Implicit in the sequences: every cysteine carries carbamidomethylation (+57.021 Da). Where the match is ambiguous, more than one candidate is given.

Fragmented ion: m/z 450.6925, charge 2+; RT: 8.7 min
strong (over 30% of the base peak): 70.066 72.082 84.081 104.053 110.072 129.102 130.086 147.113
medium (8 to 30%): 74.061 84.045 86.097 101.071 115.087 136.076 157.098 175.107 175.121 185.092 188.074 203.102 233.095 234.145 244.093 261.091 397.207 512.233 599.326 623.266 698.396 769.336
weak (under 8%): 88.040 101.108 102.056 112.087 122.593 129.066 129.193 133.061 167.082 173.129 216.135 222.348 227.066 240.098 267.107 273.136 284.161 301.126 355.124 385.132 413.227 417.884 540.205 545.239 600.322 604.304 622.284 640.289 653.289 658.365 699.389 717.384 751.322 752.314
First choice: MEQDYSK
ID confidence: 0.99
Other contenders: none found
Modifications: none | Chemical formula: C37H57N9O15S | Mass error: +1.1 ppm | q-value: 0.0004 | Neutral mass: 899.370 Da | Order taken from the database: none
Explained peaks: 84.05: E-H2O immonium; 84.08: K-NH3 immonium; 88.04: D immonium; 101.07: Q immonium; 101.11: K immonium; 102.06: E immonium; 104.05: M immonium; 129.10: y1-H2O; 130.09: y1-NH3; 136.08: Y immonium; 147.11: y1; 216.14: y2-H2O; 233.10: a2; 234.15: y2; 261.09: b2; 397.21: y3; 512.23: y4; 622.28: y5-H2O; 623.27: y5-NH3; 640.29: y5; 751.32: y6-H2O; 752.31: y6-NH3; 769.34: y6

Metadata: Digest: trypsin. Fragmentation technique: HCD.